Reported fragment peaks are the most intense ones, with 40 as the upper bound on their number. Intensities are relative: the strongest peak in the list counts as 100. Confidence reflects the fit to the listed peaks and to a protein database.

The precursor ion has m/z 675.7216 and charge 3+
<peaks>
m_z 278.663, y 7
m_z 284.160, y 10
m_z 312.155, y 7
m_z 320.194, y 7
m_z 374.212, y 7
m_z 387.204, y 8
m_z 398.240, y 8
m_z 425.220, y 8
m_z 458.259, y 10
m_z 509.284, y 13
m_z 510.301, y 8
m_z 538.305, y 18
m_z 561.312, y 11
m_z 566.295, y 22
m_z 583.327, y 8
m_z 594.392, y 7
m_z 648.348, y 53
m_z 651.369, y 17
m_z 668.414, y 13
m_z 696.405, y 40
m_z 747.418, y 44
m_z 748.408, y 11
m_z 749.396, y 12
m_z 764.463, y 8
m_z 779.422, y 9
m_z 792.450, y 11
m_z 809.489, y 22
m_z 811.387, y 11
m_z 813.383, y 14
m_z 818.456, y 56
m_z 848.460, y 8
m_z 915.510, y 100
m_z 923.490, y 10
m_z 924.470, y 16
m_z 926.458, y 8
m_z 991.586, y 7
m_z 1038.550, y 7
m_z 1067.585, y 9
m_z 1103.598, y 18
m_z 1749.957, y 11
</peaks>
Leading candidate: LIIGQNGILSTPAVSC[Carbamidomethyl]IIR - 90%
Calculated mass: 2024.1452 Da
Matched intensity: 59%
Protein match: Phosphoglucomutase-like protein 5 (PGM5, Q15124)
Location: 91-109
Neutral mass: 2024.143 Da
Assigned peaks: 374.21 y6²⁺ | 387.20 internal C[Carbamidomethyl]II | 398.24 internal NGIL | 458.26 y8²⁺ | 561.31 y4 | 648.35 y5 | 668.41 a7 | 696.41 b7 | 747.42 y6 | 809.49 b8 | 818.46 y7 | 915.51 y8 | 991.59 b10-H2O | 1103.60 y10

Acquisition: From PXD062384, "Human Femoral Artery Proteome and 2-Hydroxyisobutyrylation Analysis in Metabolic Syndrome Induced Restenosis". The sample originates from Homo sapiens. Enzyme used for proteolysis: trypsin. Instrument used: timsTOF Pro. The software merged each recognised isotope cluster into one peak at charge 1.